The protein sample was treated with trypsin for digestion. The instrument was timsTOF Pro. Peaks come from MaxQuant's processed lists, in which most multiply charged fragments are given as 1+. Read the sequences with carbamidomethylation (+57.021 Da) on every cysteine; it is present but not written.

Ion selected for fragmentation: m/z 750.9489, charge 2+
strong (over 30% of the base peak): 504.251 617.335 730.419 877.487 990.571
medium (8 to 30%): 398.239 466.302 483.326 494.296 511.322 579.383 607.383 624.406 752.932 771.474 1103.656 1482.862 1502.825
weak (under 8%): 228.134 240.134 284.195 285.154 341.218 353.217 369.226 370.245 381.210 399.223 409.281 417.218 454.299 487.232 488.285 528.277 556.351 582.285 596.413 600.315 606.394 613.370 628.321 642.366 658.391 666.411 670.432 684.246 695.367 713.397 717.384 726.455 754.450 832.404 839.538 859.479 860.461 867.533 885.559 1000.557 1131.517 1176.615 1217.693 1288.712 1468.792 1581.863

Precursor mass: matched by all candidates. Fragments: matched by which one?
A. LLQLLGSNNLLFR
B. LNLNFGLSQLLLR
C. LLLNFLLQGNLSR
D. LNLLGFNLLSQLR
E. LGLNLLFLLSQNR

Answer: E

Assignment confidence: confident
Fragment annotation:
877.487 y7
990.571 y8
730.419 y6
617.335 y5
504.251 y4
511.322 b5
398.239 b4
483.326 a5
624.406 b6
494.296 b5-NH3
1103.656 y9
771.474 b7
607.383 b6-NH3
596.413 a6
754.450 b7-NH3
1217.693 y10
341.218 LNL internal
417.218 y3
285.154 GLN internal
488.285 NLLF internal
370.245 a4
228.134 LN internal
381.210 b4-NH3
867.533 b8-NH3
284.195 b3
600.315 y5-NH3
454.299 LNLL internal
713.397 y6-NH3
860.461 y7-NH3
606.394 b6-H2O
859.479 y7-H2O